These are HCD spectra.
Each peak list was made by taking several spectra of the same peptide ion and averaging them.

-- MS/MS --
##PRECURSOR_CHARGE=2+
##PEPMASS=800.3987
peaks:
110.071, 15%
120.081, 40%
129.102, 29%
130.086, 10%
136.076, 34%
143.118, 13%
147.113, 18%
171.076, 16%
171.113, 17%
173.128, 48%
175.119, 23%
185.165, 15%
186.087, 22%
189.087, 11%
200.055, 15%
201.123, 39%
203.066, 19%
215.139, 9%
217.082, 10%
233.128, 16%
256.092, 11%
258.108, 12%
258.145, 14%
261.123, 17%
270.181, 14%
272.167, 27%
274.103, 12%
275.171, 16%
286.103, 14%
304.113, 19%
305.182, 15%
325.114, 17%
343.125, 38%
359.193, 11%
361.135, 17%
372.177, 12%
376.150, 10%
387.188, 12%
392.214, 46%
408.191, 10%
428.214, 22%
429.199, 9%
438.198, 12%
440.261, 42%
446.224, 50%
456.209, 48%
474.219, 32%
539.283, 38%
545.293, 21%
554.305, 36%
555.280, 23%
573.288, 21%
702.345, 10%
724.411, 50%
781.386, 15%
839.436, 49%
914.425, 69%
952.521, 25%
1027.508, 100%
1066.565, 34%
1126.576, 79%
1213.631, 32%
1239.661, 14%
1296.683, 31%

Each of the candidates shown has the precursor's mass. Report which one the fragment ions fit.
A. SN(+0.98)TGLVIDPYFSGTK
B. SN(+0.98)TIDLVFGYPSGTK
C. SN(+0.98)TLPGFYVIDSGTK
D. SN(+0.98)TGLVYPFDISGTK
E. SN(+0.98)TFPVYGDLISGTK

Select A (SN(+0.98)TGLVIDPYFSGTK). b and y ions matched to peaks: 15 for A, 6 for B, 6 for C, 12 for D and 6 for E.

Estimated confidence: very strong, 99%
Assigned peaks:
y9 1027.508
y10 1126.576
y8 914.425
a5 446.224
b5-H2O 456.209
y4 392.214
immonium F 120.081
y5 539.283
b4-H2O 343.125
immonium Y 136.076
b5 474.219
y12 1296.683
y1-H2O 129.102
b6-H2O 555.280
a6 545.293
b6 573.288
b2 203.066
b3 304.113
y1 147.113
internal GL 171.113
internal PY 261.123
b4 361.135
internal PY-CO 233.128
y7-H2O 781.386
y3 305.182
y11 1239.661
internal GLV 270.181
b3-H2O 286.103
internal GL-CO 143.118
internal N(+0.98)TG 274.103
internal N(+0.98)TGL 387.188
internal N(+0.98)TG-H2O 256.092
internal N(+0.98)T-CO 189.087
internal PYF 408.191
y6 702.345
internal DPY 376.150
internal N(+0.98)T 217.082
y1-NH3 130.086